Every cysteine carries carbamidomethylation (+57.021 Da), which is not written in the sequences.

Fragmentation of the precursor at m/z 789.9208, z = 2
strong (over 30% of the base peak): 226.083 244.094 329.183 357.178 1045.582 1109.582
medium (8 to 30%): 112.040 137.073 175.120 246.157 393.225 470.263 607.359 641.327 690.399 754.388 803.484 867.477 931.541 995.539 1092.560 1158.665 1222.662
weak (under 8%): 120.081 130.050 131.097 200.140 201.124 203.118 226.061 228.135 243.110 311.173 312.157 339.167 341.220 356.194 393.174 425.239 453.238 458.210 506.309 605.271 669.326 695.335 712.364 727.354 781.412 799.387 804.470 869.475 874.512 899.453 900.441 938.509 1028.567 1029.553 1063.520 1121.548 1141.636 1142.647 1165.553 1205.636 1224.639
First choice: (+42.01)-SNLLNGAIM(+15.99)TIFAR
Posterior probability: 99%
Mods: acetylation on the N-terminus and oxidation on M9
Mass error: +2.2 ppm
Explained intensity: 88%
Bond coverage: 13 of 13
Source protein: Ftr1_plasma membrane iron permease (THAPSDRAFT_268009, B8BQL6)
Measured neutral mass: 1577.827 Da
Fragment matches: 357.178 (b3), 244.094 (b2), 226.083 (b2-H2O), 329.183 (a3), 1109.582 (y10), 1045.582 (y10-CH4SO), 393.225 (y3), 995.539 (y9), 931.541 (y9-CH4SO), 1222.662 (y11), 641.327 (b6), 470.263 (b4), 867.477 (y7), 754.388 (y6), 246.157 (y2), 175.120 (y1), 1092.560 (y10-NH3), 1158.665 (y11-CH4SO), 803.484 (y7-CH4SO), 607.359 (y5), 690.399 (y6-CH4SO), 938.509 (y8), 120.081 (imm(F)), 200.140 (NL-CO internal), 874.512 (y8-CH4SO), 339.167 (b3-H2O), 1205.636 (y11-NH3), 695.335 (b7-NH3), 506.309 (y4), 712.364 (b7), 781.412 (prec-NH3++), 228.135 (NL internal), 425.239 (y7-H2O++), 130.050 (b1), 341.220 (NLL internal), 356.194 (LNGA internal), 453.238 (b4-NH3), 243.110 (NGA internal)

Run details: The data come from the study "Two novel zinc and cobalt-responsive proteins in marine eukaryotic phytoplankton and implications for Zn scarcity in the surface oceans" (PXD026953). Sample details: organism: Thalassiosira pseudonana; strain: CCMP1335; material: whole cells; treatment: zinc added (no cobalt); time: log phase; medium: EDTA-buffered trace metal seawater medium. Proteins were proteolysed with trypsin. Data acquired on Q Exactive.